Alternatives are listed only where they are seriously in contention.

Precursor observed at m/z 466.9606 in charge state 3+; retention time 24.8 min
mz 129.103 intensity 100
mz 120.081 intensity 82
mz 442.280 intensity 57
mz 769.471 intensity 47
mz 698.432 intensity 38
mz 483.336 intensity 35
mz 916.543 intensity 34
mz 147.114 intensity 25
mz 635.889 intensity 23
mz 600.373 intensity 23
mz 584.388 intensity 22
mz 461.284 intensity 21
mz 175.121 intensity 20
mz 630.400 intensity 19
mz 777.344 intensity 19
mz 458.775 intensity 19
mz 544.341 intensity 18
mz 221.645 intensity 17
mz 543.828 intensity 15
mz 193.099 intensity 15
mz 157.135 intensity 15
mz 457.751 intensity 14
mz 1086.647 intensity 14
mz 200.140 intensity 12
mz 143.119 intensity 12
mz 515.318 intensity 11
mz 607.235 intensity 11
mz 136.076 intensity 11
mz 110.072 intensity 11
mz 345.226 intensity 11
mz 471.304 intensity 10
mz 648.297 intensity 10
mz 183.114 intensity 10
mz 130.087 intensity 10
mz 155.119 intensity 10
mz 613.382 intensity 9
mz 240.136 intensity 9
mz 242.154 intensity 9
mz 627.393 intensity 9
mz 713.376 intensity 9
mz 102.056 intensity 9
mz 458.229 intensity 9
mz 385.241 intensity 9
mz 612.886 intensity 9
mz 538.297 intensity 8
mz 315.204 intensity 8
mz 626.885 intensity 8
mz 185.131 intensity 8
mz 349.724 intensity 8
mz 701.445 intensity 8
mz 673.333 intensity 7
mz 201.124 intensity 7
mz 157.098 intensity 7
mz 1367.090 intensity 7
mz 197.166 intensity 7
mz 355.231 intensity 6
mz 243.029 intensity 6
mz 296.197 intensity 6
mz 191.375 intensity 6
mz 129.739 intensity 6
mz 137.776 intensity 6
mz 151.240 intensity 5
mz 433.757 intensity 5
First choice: KALGLFANLRPAK
Confidence: confident
PTMs: none
Formula: C65H111N19O15
Theoretical neutral mass: 1397.8507 Da
Intensity explained: 65%
Protein: 3-isopropylmalate dehydrogenase (leuB, A0A4P6HS71)
Protein positions: 97-109
Order not shown by the fragments: P11-A12
What each peak is: y1-H2O 129.103 | F immonium 120.081 | y7 769.471 | y6 698.432 | b5 483.336 | y8 916.543 | y1 147.114 | y12 2+ 635.889 | y11 2+ 600.373 | y5 584.388 | precursor-NH3 3+ 461.284 | b6 630.400 | y8 2+ 458.775 | y10 2+ 543.828 | int(AL-CO) 157.135 | y10 1086.647 | b2 200.140 | y9 2+ 515.318 | y4 471.304 | b2-NH3 183.114 | y1-NH3 130.087 | b6-NH3 613.382 | int(ALG) 242.154 | y7 2+ 385.241 | y3 315.204 | b12 2+ 626.885 | int(AL) 185.131 | y6 2+ 349.724 | b7 701.445 | y2-NH3 201.124 | b3-NH3 296.197

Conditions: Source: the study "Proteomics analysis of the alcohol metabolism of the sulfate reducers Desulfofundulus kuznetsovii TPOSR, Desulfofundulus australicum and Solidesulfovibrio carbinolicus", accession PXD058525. Experimental condition: material: cells; genotype: wild type; treatment: electron donor: methanol; dose: 20 mM; medium: sulfate basal medium with cobalt and vitamin B12; time: mid-exponential phase. Cleaved with trypsin. For these measurements the instrument was Orbitrap Exploris 480 and fragmentation was done by HCD.